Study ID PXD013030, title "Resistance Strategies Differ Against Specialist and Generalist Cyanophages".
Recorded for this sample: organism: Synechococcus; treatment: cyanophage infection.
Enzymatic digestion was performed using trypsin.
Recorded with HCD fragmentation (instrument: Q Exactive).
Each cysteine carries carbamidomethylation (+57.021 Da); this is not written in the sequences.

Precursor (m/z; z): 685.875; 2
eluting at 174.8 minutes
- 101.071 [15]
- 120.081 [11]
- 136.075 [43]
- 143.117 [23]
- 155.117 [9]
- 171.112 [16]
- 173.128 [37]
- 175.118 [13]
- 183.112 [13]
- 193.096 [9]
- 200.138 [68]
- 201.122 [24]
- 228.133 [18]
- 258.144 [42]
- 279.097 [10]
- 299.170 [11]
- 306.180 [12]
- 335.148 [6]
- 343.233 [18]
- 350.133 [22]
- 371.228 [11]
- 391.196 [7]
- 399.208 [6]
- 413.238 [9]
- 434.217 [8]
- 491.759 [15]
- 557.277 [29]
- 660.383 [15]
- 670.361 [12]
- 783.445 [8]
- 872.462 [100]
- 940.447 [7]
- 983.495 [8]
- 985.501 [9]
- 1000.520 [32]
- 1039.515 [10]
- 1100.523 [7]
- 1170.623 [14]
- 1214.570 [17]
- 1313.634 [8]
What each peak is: 101.071 is Q immonium; 143.117 is int IG-CO; 171.112 is int IG; 173.128 is a2; 175.118 is y1; 183.112 is b2-H2O; 201.122 is b2; 258.144 is b3; 299.170 is int GIQ; 335.148 is y2; 343.233 is a4; 371.228 is b4; 434.217 is y3; 491.759 is y8-H2O++; 660.383 is y5; 872.462 is y7; 983.495 is y8-NH3; 1000.520 is y8; 1170.623 is y10
Best hit: SIGIQPDLLVCR (moderate, 70%); or SIGIQPDILVCR (very low, 25%)
I/L variants: identical fragment masses.